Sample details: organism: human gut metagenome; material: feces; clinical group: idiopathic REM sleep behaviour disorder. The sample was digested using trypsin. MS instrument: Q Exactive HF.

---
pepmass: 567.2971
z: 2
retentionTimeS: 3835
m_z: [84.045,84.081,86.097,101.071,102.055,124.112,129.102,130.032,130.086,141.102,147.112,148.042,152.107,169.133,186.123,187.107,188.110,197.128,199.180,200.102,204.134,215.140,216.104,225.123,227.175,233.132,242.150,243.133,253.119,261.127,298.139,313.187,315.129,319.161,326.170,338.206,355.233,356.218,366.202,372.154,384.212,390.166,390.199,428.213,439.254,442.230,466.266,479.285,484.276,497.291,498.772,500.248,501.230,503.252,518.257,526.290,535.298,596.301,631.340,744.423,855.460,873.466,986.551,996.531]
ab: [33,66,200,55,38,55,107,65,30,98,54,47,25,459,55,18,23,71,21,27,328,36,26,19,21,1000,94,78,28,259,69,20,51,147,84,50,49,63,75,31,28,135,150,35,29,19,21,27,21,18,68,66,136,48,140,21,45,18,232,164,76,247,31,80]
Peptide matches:
  M(+15.99)IELIQADGK, low
  M(+15.99)IELLQADGK, low
Interpreted peaks, assuming the first: 147.112 = y1 +K, 204.134 = y2 +G, 319.161 = y3 +D, 390.199 = y4 +A, 518.257 = y5 +Q, 631.340 = y6 +I, 744.423 = y7 +L, 873.466 = y8 +E, 986.551 = y9 +I, 261.127 = b2 +M(+15.99)I, 390.166 = b3 +E, 503.252 = b4 +L, 129.102 = y1-18, 130.086 = y1-17, 186.123 = y2-18, 187.107 = y2-17, 500.248 = y5-18, 501.230 = y5-17, 855.460 = y8-18, 197.128 = b2-64, 326.170 = b3-64, 439.254 = b4-64, 233.132 = a2, 535.298 = parent-64(2+), 199.180 = internal LI-28, 200.102 = internal QA, 215.140 = internal IE-28, 225.123 = internal IE-18, 227.175 = internal LI, 242.150 = internal IQ, 243.133 = internal IE, 313.187 = internal IQA, 315.129 = internal QAD, 338.206 = internal IEL-18, 355.233 = internal LIQ, 356.218 = internal IEL, 372.154 = internal QADG, 428.213 = internal IQAD, 484.276 = internal ELIQ, 84.045 = Imm-E-18, 84.081 = Imm-K-17, 86.097 = Imm-L/I, 101.071 = Imm-Q, 102.055 = Imm-E